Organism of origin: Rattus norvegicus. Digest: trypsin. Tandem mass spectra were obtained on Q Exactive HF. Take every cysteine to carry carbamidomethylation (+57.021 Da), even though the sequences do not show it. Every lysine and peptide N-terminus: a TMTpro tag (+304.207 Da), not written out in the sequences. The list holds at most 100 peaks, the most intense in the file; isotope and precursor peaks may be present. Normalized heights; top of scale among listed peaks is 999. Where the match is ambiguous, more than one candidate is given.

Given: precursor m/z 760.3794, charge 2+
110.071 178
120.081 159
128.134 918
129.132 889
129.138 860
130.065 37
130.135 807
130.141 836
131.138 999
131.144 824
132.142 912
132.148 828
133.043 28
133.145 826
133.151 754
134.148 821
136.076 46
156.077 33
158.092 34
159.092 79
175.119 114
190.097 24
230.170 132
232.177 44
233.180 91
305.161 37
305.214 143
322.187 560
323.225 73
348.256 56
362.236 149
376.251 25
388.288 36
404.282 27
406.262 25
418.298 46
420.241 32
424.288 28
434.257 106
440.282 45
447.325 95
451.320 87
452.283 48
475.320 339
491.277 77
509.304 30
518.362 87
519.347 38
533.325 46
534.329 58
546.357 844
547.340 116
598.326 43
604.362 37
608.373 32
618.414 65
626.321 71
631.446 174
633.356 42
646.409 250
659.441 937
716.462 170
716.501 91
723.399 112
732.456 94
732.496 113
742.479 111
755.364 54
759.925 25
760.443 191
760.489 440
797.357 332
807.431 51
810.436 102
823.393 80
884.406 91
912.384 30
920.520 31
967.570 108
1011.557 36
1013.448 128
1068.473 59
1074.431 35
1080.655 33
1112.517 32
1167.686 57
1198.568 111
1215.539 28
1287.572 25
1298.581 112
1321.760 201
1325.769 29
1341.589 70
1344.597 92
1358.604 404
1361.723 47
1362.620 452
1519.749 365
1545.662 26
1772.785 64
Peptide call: FGVDSWSDFR - 99%
Formula: C64[13C]7H99N15[15N]2O20
Precursor mass error: +1.0 ppm
Matched intensity: 61%
Bond coverage: 7 of 9
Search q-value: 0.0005
From protein: Inactive tyrosine-protein kinase PEAK1 (Peak1, D4A563)
Protein positions: 1306-1315
Order taken from the database: W6-D8
Matched peaks:
ion	m/z
F immonium	120.081
reporter ion	128.134
reporter ion	129.132
reporter ion	129.138
reporter ion	130.135
reporter ion	130.141
reporter ion	131.138
reporter ion	131.144
reporter ion	132.142
reporter ion	132.148
reporter ion	133.145
reporter ion	133.151
reporter ion	134.148
y1-NH3	158.092
W immonium	159.092
y1	175.119
y2-NH3	305.161
tag ion	305.214
y2	322.187
a1	424.288
b1	452.283
b2	509.304
b3	608.373
b4	723.399
y6	797.357
b5	810.436
y7	912.384
y9	1068.473
b8	1198.568
prec	1519.749